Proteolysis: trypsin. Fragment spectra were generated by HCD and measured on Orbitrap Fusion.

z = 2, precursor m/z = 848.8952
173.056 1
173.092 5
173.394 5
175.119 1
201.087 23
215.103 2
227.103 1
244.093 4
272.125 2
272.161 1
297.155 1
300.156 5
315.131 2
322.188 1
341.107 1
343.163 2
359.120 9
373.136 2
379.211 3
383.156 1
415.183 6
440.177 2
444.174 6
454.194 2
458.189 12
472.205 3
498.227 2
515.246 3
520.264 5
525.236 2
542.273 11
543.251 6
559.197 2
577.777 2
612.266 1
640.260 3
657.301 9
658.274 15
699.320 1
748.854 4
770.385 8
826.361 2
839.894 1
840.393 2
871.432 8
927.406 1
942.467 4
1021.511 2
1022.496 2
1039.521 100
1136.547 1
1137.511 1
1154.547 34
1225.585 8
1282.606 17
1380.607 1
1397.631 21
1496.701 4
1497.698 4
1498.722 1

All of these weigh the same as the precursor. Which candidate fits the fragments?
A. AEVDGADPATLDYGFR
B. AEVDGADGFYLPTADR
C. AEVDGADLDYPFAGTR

A fits best.

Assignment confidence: 99%
Assigned peaks: int(DG) 173.056; a2 173.092; y1 175.119; b2 201.087; int(VD) 215.103; int(DGA) 244.093; int(VDG) 272.125; a3 272.161; b3 300.156; y2 322.188; int(VDGA) 343.163; int(DGAD) 359.120; y3 379.211; b4 415.183; b5-H2O 454.194; b5 472.205; y9++ 520.264; b6-H2O 525.236; y4 542.273; y10++ 577.777; b7-H2O 640.260; y5 657.301; b7 658.274; y13++ 699.320; y14++ 748.854; y6 770.385; b9 826.361; prec-H2O++ 839.894; prec-H2O++ 13C 840.393; y7 871.432; b10 927.406; y8 942.467; y9-H2O 1021.511; y9 1039.521; y10-H2O 1136.547; b12-H2O 1137.511; y10 1154.547; y11 1225.585; y12 1282.606; y13-NH3 1380.607; y13 1397.631; y14 1496.701; y14 13C 1497.698